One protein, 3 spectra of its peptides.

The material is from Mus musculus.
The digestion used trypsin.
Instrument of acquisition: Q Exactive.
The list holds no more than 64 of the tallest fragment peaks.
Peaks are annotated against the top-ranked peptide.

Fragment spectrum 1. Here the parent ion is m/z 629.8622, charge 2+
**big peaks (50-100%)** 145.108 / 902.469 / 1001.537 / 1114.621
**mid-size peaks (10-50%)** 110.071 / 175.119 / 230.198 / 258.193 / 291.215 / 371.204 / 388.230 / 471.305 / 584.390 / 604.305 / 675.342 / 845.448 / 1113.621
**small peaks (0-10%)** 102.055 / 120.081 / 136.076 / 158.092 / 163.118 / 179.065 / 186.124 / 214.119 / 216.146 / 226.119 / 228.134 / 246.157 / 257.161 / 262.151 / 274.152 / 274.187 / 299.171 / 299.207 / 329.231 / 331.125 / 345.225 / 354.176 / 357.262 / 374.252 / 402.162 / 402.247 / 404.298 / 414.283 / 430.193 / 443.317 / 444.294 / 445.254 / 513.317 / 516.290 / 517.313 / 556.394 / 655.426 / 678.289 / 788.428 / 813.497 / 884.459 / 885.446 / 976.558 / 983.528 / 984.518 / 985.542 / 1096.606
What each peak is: 102.055 immonium E | 145.108 whole tag | 158.092 y1-NH3 | 175.119 y1 | 186.124 internal NV-CO | 214.119 internal NV | 228.134 internal GGL | 230.198 a1 | 257.161 y2-NH3 | 258.193 b1 | 274.187 y2 | 299.171 internal GGLA | 331.125 internal SEN | 357.262 b2 | 371.204 y3-NH3 | 388.230 y3 | 402.162 internal ASEN | 414.283 b3 | 430.193 internal SENV | 471.305 b4 | 556.394 a5 | 584.390 b5 | 604.305 y5 | 655.426 b6 | 675.342 y6 | 788.428 y7 | 845.448 y8 | 884.459 y9-H2O | 885.446 y9-NH3 | 902.469 y9 | 983.528 y10-H2O | 984.518 y10-NH3 | 985.542 b9 | 1001.537 y10
Suggested sequence: [+144.1021]-LVGGLASENVR
How sure: very high

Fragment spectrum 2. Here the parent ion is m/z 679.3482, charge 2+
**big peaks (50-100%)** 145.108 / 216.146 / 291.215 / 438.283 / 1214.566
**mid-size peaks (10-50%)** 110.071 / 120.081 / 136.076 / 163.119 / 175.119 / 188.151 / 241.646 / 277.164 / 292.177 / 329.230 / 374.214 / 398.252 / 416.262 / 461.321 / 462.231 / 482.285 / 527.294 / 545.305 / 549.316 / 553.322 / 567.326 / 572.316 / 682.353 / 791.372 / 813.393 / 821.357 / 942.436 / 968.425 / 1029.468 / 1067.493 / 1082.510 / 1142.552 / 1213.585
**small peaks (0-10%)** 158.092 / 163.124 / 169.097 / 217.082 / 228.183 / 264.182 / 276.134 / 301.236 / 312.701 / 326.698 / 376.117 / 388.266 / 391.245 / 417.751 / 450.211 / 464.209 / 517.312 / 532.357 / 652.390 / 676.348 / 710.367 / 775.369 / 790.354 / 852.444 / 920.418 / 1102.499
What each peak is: 120.081 immonium F | 145.108 whole tag | 188.151 a1 | 216.146 b1 | 217.082 internal SE | 291.215 y1 | 301.236 a2 | 329.230 b2 | 376.117 internal EMD | 388.266 a3 | 398.252 b3-H2O | 416.262 b3 | 438.283 y2 | 517.312 a4 | 527.294 b4-H2O | 545.305 b4 | 549.316 y3-H2O | 567.326 y3 | 676.348 b5 | 682.353 y4 | 791.372 b6 | 813.393 y5 | 920.418 b7 | 942.436 y6 | 1029.468 y7 | 1067.493 b8 | 1142.552 y8
Suggested sequence: [+144.1021]-ALSEMDEFK[+144.1021]
How sure: very high

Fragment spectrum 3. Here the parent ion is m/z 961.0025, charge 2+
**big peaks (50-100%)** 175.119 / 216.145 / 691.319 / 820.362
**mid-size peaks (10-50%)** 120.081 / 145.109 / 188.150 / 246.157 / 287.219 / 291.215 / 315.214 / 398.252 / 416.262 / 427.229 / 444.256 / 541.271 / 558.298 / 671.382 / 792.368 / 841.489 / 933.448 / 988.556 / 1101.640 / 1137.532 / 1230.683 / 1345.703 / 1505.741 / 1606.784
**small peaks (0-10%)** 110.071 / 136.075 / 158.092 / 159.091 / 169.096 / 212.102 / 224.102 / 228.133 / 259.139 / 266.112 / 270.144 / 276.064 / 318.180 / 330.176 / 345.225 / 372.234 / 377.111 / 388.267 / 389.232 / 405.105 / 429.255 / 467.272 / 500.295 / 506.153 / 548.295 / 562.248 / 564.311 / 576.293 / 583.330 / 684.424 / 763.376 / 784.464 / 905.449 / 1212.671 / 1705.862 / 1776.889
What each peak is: 120.081 immonium F | 145.109 whole tag | 158.092 y1-NH3 | 169.096 internal PA | 175.119 y1 | 188.150 a1 | 212.102 internal NP | 216.145 b1 | 228.133 internal IN | 259.139 y2-NH3 | 270.144 internal PAT | 276.064 internal C[+57.0215]D | 287.219 a2 | 315.214 b2 | 318.180 internal LFG | 330.176 y3-NH3 | 377.111 internal TC[+57.0215]D | 388.267 a3 | 398.252 b3-H2O | 405.105 internal C[+57.0215]DE | 416.262 b3 | 427.229 y4-NH3 | 444.256 y4 | 506.153 internal TC[+57.0215]DE | 541.271 y5-NH3 | 548.295 a4 | 558.298 y5 | 576.293 b4 | 671.382 y6 | 691.319 b5 | 784.464 y7 | 792.368 a6 | 820.362 b6 | 841.489 y8 | 905.449 a7 | 933.448 b7 | 988.556 y9 | 1101.640 y10 | 1137.532 b9 | 1212.671 y11-H2O | 1230.683 y11 | 1345.703 y12 | 1505.741 y13 | 1606.784 y14 | 1705.862 y15
Suggested sequence: [+144.1021]-AVTC[+57.0215]DELFGIINPATR
How sure: very high

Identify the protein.
Dynein axonemal heavy chain 17 (Dnah17, Q69Z23).